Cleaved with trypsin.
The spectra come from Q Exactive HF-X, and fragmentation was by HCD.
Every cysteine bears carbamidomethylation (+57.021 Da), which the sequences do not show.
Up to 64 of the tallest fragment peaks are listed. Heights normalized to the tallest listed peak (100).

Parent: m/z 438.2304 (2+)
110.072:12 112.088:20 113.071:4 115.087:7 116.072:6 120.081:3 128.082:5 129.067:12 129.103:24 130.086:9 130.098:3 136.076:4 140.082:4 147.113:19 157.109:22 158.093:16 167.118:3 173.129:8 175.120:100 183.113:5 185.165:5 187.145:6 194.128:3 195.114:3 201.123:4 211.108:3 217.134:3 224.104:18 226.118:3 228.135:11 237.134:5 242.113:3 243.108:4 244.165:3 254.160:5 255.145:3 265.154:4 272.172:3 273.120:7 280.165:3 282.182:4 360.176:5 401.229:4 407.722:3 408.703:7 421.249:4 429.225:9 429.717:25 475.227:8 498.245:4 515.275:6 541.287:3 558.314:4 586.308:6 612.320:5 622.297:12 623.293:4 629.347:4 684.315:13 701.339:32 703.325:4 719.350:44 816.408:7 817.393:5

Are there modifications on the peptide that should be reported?
No.

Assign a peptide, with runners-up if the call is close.
#1 RPFNADR: near certain

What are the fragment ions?
mz,ion
112.09,imm R-NH3
120.08,imm F
157.11,y1-H2O
158.09,y1-NH3
175.12,y1
237.13,b2-NH3
254.16,b2
273.12,y2-NH3
360.18,y6^2+
401.23,b3
429.23,p-H2O^2+
429.72,p-NH3^2+
475.23,y4
498.25,b4-NH3
515.28,b4
558.31,a5
586.31,b5
622.30,y5
684.32,b6-NH3
701.34,b6
719.35,y6

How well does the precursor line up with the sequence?
Computed m/z 438.2278, giving +6.0 ppm error.